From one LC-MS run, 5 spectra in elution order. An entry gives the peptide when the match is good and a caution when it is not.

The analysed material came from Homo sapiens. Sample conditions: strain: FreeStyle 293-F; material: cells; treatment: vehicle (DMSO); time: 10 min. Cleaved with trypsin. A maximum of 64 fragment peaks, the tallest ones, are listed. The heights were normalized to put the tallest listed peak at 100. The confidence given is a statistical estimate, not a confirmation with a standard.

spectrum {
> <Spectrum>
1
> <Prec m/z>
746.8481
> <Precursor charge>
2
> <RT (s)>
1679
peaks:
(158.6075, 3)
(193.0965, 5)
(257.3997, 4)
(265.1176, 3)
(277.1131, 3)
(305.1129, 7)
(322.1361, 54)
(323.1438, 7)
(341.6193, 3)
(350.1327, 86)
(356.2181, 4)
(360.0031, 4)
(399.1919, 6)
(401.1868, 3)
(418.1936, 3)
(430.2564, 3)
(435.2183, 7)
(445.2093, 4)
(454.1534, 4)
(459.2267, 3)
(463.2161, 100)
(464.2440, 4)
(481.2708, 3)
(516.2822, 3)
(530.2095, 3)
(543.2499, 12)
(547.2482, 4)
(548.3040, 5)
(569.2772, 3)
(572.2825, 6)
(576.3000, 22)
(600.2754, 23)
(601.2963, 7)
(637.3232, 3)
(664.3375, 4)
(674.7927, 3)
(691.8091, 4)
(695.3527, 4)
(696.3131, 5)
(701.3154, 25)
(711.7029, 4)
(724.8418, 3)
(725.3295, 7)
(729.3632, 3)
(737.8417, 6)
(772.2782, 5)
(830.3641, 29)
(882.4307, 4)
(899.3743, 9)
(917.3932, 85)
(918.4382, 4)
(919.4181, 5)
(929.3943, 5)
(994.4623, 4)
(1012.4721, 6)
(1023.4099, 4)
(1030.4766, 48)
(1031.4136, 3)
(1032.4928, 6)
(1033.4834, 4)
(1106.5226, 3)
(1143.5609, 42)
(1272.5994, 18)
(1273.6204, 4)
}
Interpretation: (cam)-YELISETGGSHDK
Assignment confidence: good
Other contenders: nothing close
Elemental formula: C63H97N17O25
Order taken from the database: G9-S10, H11-K13
Assignments:
ion	m/z
a_1+	193.10
a_2+	322.14
b_2+	350.13
internal ELI	356.22
y_3+	399.19
a_3+	435.22
b_3-H2O+	445.21
b_3+	463.22
y_5+	543.25
a_4+	548.30
y_11++	572.28
b_4+	576.30
y_6+	600.28
y_7+	701.32
prec-H2O++	737.84
y_8+	830.36
y_9-H2O+	899.37
y_9+	917.39
y_10-H2O+	1012.47
y_10+	1030.48
y_11+	1143.56
y_12+	1272.60

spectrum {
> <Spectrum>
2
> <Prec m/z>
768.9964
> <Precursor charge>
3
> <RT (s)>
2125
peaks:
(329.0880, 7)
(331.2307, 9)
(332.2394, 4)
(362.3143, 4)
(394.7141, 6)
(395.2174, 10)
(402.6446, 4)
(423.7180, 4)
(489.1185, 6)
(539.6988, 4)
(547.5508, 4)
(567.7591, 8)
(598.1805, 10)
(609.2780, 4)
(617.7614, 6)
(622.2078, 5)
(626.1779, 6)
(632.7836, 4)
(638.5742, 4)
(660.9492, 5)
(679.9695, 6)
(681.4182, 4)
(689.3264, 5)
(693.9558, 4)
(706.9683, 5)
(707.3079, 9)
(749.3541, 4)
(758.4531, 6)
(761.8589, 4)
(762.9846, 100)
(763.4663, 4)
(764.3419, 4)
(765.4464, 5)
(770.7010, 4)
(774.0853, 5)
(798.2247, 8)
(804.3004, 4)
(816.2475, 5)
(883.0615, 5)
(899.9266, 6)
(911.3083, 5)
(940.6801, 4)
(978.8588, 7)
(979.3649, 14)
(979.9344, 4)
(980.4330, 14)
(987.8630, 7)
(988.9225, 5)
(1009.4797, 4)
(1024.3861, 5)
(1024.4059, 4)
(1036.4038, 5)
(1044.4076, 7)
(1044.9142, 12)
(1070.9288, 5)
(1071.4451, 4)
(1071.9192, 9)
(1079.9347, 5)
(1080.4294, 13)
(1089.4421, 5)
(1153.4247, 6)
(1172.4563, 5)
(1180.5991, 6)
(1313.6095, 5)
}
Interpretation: (cam)-EC(cam)C(cam)HGDLLEC(cam)ADDRADLAK
Assignment confidence: speculative
Other contenders: E(cam)C(cam)C(cam)HGDLLEC(cam)ADDRADLAK (speculative)
Same sequence; the site is what is uncertain.
Assignments under the best match:
ion	m/z
b_2-H2O+	329.09
y_3+	331.23
y_7++	394.71
b_3-H2O+	489.12
y_10++	567.76
b_4-H2O+	626.18
y_18+++	706.97
y_18+++ 13C	707.31
prec-H2O+++	762.98
b_6-H2O+	798.22
b_6+	816.25
y_16++	899.93
b_7-H2O+	911.31
b_16-H2O++	978.86
b_16-NH3++	979.36
y_17++	979.93
b_16++	987.86
b_8-H2O+	1024.41
b_17++	1044.41
b_17++ 13C	1044.91
b_18-H2O++	1070.93
b_18++	1079.93
b_9-H2O+	1153.42

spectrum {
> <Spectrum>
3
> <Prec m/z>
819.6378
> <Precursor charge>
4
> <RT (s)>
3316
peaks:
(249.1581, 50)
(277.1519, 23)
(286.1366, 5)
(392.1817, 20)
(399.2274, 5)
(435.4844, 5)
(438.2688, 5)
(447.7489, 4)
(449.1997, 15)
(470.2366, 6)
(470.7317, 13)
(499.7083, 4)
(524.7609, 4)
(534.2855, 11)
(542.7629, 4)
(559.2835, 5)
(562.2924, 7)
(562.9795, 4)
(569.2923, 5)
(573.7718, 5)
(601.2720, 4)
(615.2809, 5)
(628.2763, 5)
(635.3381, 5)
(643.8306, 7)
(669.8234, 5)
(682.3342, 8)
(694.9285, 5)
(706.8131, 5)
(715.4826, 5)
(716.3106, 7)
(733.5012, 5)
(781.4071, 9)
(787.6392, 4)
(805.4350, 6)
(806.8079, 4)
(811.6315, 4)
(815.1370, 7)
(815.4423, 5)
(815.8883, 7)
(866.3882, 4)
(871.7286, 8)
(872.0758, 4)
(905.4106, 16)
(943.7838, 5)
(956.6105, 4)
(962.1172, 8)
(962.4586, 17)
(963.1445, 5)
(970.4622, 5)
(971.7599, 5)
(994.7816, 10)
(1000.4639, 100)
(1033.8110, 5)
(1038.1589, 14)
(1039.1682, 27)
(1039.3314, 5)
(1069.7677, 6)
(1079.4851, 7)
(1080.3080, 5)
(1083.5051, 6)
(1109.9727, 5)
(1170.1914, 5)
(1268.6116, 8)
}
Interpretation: YLDGLTAERTSQ(deam)NSELNNMQDLVEDYKK
Assignment confidence: speculative
Other contenders: YLDGLTAERTSQNSELNNMQDLVEDYKK as its M+1 isotope (speculative); YLDGLTAERTSQN(deam)SELNNMQDLVEDYKK (speculative); YLDGLTAERTSQNSELNN(deam)MQDLVEDYKK (speculative)
Assignments under the best match:
ion	m/z
a_2+	249.16
b_2+	277.15
internal LDG	286.14
b_3+	392.18
y_3+	438.27
y_7++	447.75
b_4+	449.20
b_5+	562.29
y_9++	569.29
y_5+	682.33
y_6+	781.41
prec-H2O++++	815.14
y_22+++	871.73
y_23+++	905.41
y_25+++	962.12
y_25+++ 13C	962.46
y_16++	970.46
y_26+++	1000.46
y_27+++	1038.16
y_10+	1268.61

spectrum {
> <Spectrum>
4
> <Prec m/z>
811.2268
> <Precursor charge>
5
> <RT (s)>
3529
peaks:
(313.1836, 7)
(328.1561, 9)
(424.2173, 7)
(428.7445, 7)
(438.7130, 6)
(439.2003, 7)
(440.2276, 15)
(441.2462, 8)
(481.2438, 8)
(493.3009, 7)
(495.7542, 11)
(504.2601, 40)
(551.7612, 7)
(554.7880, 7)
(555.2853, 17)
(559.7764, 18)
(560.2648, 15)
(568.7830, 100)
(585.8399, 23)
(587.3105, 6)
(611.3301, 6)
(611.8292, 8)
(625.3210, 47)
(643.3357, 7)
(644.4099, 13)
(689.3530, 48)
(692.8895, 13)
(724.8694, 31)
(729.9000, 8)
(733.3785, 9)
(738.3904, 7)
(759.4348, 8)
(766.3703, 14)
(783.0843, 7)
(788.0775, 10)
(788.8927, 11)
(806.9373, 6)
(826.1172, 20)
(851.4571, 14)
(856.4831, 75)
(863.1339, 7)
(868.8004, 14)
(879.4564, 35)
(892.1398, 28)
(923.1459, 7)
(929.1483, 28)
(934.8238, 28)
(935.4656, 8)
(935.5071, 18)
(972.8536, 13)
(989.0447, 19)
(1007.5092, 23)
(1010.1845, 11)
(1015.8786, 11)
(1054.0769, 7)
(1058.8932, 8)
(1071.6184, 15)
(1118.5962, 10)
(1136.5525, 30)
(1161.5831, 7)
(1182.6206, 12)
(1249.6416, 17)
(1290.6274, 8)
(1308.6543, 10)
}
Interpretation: KLHEEEIQELQAQIQEQHVQIDVDVSKPDLTAALR as its M+1 isotope
Assignment confidence: good
Other contenders: nothing close
Elemental formula: C175H288N50O60
Protein's organism: Homo sapiens
Order taken from the database: K1-E6, Q15-Q17, H18-Q20, I21-D22, V23-D24, S26-K27, L30-R35
Assignments:
ion	m/z
internal LQA	313.18
y_8++	428.74
b_7++	440.23
internal LQAQ	441.25
b_8-NH3++	495.75
b_8++	504.26
b_9-H2O++	559.78
b_9-NH3++	560.26
b_9++	568.78
y_11++	585.84
b_10++	625.32
y_6+	644.41
b_11++	689.35
y_13++	692.89
b_12++	724.87
y_7+	759.43
b_6+	766.37
y_21+++	788.08
b_13++	788.89
y_15++	806.94
a_7+	851.46
y_8+	856.48
b_7+	879.46
y_24+++	892.14
y_25+++	934.82
y_18++	989.04
b_8+	1007.51
y_10+	1071.62
b_9+	1136.55
b_10+	1249.64

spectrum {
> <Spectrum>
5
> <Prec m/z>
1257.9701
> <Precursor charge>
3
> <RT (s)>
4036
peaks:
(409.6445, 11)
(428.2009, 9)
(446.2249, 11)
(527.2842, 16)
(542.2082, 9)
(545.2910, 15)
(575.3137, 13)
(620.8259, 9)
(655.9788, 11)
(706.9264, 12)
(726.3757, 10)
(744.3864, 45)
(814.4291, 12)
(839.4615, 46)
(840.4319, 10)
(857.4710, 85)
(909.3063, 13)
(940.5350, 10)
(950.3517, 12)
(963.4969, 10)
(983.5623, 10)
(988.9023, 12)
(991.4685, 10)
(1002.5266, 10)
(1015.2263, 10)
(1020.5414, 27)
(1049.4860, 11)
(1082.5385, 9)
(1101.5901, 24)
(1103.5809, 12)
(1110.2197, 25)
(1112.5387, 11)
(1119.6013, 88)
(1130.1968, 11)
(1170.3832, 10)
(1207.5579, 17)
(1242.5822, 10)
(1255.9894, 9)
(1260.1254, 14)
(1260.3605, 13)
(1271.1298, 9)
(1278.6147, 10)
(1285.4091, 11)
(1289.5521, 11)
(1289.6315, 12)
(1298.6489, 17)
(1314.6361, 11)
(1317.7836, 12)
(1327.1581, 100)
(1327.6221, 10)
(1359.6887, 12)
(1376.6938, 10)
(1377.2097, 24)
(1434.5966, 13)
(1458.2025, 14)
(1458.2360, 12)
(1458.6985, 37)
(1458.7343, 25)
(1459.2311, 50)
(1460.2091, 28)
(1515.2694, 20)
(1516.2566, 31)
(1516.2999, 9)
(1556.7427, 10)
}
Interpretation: GSITSVQAIYVPADDLTDPAPATTFAH(cam)LDATTVLSR
Assignment confidence: speculative
Other contenders: nothing close
Assignments:
ion	m/z
b_5+	446.22
b_6-H2O+	527.28
b_6+	545.29
y_11++	620.83
b_8-H2O+	726.38
b_8+	744.39
b_9-H2O+	839.46
b_9-NH3+	840.43
b_9+	857.47
y_18++	963.50
b_10-H2O+	1002.53
b_10+	1020.54
b_11-H2O+	1101.59
b_11+	1119.60
y_24++	1278.61
y_25++	1327.16
y_26++	1376.69
y_27++	1458.24
y_27++ 13C	1458.73
y_27++ 13C2	1459.23